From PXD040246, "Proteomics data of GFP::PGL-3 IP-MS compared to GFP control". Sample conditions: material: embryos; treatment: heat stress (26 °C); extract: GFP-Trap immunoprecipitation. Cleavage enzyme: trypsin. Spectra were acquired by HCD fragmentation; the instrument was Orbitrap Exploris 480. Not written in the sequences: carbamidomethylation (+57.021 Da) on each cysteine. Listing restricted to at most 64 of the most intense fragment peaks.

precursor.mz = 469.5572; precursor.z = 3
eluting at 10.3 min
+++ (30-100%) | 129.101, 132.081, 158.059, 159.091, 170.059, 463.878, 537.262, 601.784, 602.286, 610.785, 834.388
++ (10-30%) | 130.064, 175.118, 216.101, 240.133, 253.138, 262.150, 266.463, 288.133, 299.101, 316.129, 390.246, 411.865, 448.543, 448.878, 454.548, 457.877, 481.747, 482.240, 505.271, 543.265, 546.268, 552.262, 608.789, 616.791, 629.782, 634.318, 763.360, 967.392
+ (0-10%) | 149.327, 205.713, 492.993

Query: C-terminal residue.
Arginine (R).

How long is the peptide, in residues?
It contains 11 residues.

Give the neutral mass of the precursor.
Computed: 1405.650 Da. Method: (m/z − 1.00728) × 3.

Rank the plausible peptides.
WEEKAEEDKSR - 0.99

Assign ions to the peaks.
159.091 -> imm(W), 463.878 -> precursor-NH3+++, 610.785 -> y10++, 834.388 -> y7, 602.286 -> y10-NH3++, 537.262 -> y9-H2O++, 601.784 -> y10-H2O++, 262.150 -> y2, 546.268 -> y9++, 390.246 -> y3, 505.271 -> y4, 634.318 -> y5, 481.747 -> y8++, 763.360 -> y6, 253.138 -> y4++, 175.118 -> y1, 316.129 -> b2, 288.133 -> a2

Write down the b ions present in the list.
b2.

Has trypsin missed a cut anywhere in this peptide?
2: after K4 and K9.